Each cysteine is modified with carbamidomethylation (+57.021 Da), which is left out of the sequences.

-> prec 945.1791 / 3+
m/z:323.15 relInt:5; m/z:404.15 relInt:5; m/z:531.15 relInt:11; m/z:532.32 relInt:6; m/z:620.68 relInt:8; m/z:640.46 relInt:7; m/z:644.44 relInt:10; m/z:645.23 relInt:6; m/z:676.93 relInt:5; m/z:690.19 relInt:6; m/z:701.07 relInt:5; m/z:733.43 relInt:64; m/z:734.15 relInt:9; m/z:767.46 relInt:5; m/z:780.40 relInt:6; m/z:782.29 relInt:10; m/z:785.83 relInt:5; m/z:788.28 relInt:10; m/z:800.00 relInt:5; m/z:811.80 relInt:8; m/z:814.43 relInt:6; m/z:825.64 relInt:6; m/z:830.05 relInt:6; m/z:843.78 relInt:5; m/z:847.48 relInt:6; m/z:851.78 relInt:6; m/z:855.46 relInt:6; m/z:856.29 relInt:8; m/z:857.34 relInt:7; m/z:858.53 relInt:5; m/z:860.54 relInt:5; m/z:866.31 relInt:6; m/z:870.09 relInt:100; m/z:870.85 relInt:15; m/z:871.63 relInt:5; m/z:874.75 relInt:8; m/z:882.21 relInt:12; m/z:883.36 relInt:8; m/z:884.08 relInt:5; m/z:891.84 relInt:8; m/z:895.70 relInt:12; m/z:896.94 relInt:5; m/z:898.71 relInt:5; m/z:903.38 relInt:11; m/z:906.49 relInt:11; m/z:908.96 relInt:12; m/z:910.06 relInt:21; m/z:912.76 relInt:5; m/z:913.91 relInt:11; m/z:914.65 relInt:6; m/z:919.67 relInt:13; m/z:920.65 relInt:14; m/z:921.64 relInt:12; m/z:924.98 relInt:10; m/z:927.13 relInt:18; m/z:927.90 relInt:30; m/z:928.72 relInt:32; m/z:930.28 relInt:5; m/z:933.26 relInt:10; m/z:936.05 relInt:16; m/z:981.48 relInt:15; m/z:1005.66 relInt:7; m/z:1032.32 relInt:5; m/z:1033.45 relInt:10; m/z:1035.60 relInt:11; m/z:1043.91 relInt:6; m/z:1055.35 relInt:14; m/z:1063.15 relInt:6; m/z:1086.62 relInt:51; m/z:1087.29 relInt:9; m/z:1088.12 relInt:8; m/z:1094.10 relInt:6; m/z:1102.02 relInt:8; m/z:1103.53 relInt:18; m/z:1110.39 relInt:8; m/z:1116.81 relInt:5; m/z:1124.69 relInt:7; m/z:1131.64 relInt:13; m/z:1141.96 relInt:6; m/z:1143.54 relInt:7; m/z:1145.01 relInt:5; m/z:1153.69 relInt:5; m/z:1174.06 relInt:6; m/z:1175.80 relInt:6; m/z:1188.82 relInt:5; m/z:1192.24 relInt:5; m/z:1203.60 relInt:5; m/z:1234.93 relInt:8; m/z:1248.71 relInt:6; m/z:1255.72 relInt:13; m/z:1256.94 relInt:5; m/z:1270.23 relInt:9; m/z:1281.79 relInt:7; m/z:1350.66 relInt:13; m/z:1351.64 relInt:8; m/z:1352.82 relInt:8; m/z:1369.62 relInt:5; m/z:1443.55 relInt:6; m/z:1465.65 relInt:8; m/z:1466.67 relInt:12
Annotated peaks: y6 788.28; y7 903.38; y18^2 981.48; y20^2 1086.62; y23^2 1255.72; y24^3 870.09; b15^2 782.29; b5-H2O 531.15; b6-H2O 644.44; b8-NH3 855.46; y13^2 or b14^2 733.43; y12-H2O or b13-H2O 1350.66
Match: EPPPQLPLAPEKAPPGPTIDQLMQLR
Certainty: 90%
Monoisotopic mass: 2832.5208 Da; Mass error: -1.9 ppm; Measured neutral mass: 2832.515 Da

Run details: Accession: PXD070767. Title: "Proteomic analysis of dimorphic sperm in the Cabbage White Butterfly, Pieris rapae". Material from Pieris rapae rapae was analysed. Sample conditions: health: wild-caught adult male. The digestion used trypsin. MS2 spectra: CID, acquired on Orbitrap Fusion Lumos. Fragment masses are of low resolution, good to about 0.5 m/z.